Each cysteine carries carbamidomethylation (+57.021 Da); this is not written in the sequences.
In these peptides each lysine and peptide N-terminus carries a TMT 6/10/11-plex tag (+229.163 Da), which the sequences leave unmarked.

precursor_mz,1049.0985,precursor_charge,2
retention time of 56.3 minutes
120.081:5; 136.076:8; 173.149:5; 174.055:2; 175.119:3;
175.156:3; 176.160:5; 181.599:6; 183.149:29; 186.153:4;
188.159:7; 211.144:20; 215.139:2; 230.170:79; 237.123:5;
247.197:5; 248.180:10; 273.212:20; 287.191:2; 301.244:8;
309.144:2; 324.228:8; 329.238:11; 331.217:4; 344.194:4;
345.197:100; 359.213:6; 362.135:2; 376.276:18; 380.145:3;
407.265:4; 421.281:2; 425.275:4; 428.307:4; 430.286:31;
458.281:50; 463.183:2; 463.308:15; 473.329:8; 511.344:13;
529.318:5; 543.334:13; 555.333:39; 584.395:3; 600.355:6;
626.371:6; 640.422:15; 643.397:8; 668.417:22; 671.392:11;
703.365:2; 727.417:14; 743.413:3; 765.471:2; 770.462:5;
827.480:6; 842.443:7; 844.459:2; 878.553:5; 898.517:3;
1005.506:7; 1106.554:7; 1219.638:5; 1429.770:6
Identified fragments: 376.276 is y1 +K | 463.308 is y2 +S | 626.371 is y3 +Y | 727.417 is y4 +T | 842.443 is y5 +D | 1005.506 is y6 +Y | 1106.554 is y7 +T | 1219.638 is y8 +I | 1429.770 is y10 +PI | 345.197 is b1 +D | 458.281 is b2 +L | 555.333 is b3 +P | 668.417 is b4 +I | 765.471 is b5 +P | 878.553 is b6 +I | 430.286 is a2 | 640.422 is a4 | 183.149 is int(LP-CO) | 211.144 is int(LP) | 215.139 is int(IT) | 324.228 is int(LPI) | 362.135 is int(TYD-H2O) | 380.145 is int(TYD) | 421.281 is int(LPIP) | 425.275 is int(PIIT) | 703.365 is int(PIITYD) | 136.076 is imm. Y | 230.170 is cleaved tag
Best hit: DLPIPIITYDTYSK
Match confidence: 0.99
Modified residues: only the fixed ones; Theoretical neutral mass: 2096.1811 Da; Intensity explained: 70%; Bonds covered: 13 of 13; From protein: Chimaerin (Chn2, A6K0U4); Organism: Rattus norvegicus

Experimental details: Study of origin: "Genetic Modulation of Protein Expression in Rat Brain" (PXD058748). Source species: Rattus norvegicus. Sample conditions: material: whole brain. The proteins were cleaved with trypsin. Instrument and fragmentation method: Orbitrap Fusion, HCD.